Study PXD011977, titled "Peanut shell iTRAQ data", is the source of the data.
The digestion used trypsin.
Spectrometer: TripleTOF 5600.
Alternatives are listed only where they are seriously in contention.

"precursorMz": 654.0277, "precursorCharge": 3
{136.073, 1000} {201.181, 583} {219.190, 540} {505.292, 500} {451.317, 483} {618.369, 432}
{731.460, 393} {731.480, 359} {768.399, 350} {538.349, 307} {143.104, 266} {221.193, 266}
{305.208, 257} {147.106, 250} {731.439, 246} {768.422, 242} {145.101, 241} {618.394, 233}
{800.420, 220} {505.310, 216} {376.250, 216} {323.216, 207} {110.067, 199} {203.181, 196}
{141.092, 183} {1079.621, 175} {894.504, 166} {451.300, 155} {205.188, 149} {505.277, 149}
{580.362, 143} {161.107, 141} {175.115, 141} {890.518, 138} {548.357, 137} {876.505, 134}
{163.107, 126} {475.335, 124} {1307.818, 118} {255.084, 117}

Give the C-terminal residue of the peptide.
That is lysine (K).

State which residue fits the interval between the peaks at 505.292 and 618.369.
The residue matching the gap of 113.077 is leucine or isoleucine (L/I), residue mass 113.084.

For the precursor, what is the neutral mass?
A neutral mass of 1959.061 Da follows from (m/z − 1.00728) × 3.

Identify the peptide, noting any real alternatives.
(+304.21)-AEILYNAIDDSK(+304.21)
Estimated confidence: almost certain

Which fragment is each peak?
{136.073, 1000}[immonium Y] {201.181, 583}[?] {219.190, 540}[?] {505.292, 500}[b(2)] {451.317, 483}[y(1)] {618.369, 432}[b(3)]
{731.460, 393}[b(4)] {731.480, 359}[?] {768.399, 350}[y(4)] {538.349, 307}[y(2)] {143.104, 266}[?] {221.193, 266}[?]
{305.208, 257}[?] {147.106, 250}[?] {731.439, 246}[?] {768.422, 242}[?] {145.101, 241}[?] {618.394, 233}[?]
{800.420, 220}[?] {505.310, 216}[?] {376.250, 216}[b(1)] {323.216, 207}[?] {110.067, 199}[?] {203.181, 196}[?]
{141.092, 183}[?] {1079.621, 175}[?] {894.504, 166}[?] {451.300, 155}[?] {205.188, 149}[?] {505.277, 149}[?]
{580.362, 143}[?] {161.107, 141}[?] {175.115, 141}[?] {890.518, 138}[?] {548.357, 137}[?] {876.505, 134}[b(5)-H2O]
{163.107, 126}[?] {475.335, 124}[?] {1307.818, 118}[?] {255.084, 117}[?]